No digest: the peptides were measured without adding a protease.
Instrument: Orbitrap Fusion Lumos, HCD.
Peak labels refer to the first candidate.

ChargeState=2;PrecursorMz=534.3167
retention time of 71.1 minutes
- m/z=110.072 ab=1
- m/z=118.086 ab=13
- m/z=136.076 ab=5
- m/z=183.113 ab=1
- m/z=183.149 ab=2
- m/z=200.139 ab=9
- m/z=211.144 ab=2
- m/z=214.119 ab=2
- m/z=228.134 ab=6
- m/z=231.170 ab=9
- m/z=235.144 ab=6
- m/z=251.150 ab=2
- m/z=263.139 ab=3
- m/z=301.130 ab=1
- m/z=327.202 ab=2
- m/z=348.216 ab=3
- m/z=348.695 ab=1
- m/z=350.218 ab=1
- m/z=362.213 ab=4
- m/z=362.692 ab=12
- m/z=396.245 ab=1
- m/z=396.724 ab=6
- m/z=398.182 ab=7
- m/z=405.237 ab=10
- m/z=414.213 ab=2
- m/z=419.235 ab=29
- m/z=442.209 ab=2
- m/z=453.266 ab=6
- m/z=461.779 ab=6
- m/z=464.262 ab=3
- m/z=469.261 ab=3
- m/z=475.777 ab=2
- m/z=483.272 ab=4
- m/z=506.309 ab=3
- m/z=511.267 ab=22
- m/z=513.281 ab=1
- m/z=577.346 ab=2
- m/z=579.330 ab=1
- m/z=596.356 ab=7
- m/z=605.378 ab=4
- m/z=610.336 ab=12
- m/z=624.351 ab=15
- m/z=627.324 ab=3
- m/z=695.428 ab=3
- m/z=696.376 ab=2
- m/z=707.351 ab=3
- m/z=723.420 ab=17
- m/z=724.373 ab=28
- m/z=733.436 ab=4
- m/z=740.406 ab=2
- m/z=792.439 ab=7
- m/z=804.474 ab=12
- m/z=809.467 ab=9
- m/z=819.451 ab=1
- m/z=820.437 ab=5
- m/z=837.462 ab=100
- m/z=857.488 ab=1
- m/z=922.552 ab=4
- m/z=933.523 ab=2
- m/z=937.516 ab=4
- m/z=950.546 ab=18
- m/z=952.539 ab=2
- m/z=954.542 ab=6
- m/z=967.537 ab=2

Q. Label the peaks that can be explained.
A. 118.09 [y1 +V] | 231.17 [y2 +I] | 857.49 [y7] | 954.54 [y8 +P] | 211.14 [b2 +IP] | 511.27 [b4 +YH] | 624.35 [b5 +I] | 723.42 [b6 +V] | 362.21 [b6^2] | 837.46 [b7 +N] | 419.24 [b7^2] | 950.55 [b8 +I] | 475.78 [b8^2] | 327.20 [y3-H2O] | 937.52 [y8-NH3] | 469.26 [y8-NH3^2] | 819.45 [b7-H2O] | 820.44 [b7-NH3] | 933.52 [b8-NH3] | 183.15 [a2] | 483.27 [a4] | 596.36 [a5] | 695.43 [a6] | 809.47 [a7] | 922.55 [a8] | 200.14 [int(NI-CO)] | 214.12 [int(VN)] | 228.13 [int(NI)] | 251.15 [int(HI)] | 301.13 [int(YH)] | 350.22 [int(HIV)] | 398.18 [int(PYH)] | 414.21 [int(YHI)] | 464.26 [int(HIVN)] | 513.28 [int(YHIV)] | 610.34 [int(PYHIV)] | 724.37 [int(PYHIVN)] | 110.07 [imm. H] | 136.08 [imm. Y]

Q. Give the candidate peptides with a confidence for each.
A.
  IPYHIVNIV: 0.99
Probable co-eluting peptide: VYAQVARLF, 2+, precursor 533.81. Ions: 263.14 [b2] | 506.31 [y4] | 605.38 [y5] | 733.44 [y6] | 804.47 [y7] | 967.54 [y8]